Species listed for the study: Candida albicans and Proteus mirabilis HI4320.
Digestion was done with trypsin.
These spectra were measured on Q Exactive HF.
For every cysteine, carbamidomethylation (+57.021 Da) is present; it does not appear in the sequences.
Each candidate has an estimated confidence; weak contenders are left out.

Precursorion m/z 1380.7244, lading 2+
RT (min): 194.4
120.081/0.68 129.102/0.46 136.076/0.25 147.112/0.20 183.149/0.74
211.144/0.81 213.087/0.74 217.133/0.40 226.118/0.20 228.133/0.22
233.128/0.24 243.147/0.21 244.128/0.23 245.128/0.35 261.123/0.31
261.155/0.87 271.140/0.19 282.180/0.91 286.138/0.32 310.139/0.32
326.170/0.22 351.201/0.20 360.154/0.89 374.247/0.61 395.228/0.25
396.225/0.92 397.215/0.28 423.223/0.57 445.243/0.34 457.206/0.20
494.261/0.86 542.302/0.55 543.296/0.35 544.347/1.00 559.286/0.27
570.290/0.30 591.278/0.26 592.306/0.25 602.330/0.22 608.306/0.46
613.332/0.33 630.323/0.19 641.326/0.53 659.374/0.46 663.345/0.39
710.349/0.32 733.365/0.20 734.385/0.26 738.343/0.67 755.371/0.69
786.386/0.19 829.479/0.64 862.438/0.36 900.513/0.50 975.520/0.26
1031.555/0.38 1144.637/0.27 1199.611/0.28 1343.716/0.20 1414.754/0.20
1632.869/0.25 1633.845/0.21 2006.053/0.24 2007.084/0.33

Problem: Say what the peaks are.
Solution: 544.347 = y_5, 396.225 = int(PLAN), 282.180 = int(PLA), 360.154 = b_3, 261.155 = y_2, 494.261 = int(PDPLA), 211.144 = int(PL), 213.087 = int(PD), 183.149 = int(PL-CO), 755.371 = b_7, 120.081 = imm(F), 738.343 = b_7-NH3, 829.479 = y_8, 423.223 = int(PDPL), 641.326 = b_6, 900.513 = y_9, 659.374 = y_6, 129.102 = y_1-H2O, 608.306 = int(PDPLAN), 217.133 = a_2, 663.345 = int(PYLAFA), 1031.555 = y_10, 245.128 = b_2, 445.243 = int(PYLA), 613.332 = a_6, 310.139 = int(PDP), 286.138 = int(GLD), 261.123 = int(PY), 570.290 = b_5, 1199.611 = b_11, 1144.637 = y_11, 1632.869 = y_16, 136.076 = imm(Y), 2006.053 = y_19, 233.128 = int(PY-CO), 244.128 = y_2-NH3, 228.133 = int(IN), 326.170 = int(DPL), 243.147 = y_2-H2O, 147.112 = y_1, 1414.754 = y_14, 1343.716 = y_13, 457.206 = b_4, 271.140 = int(AAQ)

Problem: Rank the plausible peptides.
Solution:
1. FPDPLANPYLAFAAQLMAGLDGIINK: 99%

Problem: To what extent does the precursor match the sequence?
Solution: Theory gives m/z 1380.7251; the error is then -0.5 ppm.

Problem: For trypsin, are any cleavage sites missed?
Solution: Missed cleavages: none.

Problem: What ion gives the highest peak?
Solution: m/z 544.347 = y_5; the last 5 residues (GIINK), charge 1+.

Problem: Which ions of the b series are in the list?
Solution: b2, b3, b4, b5, b6, b7 and b11.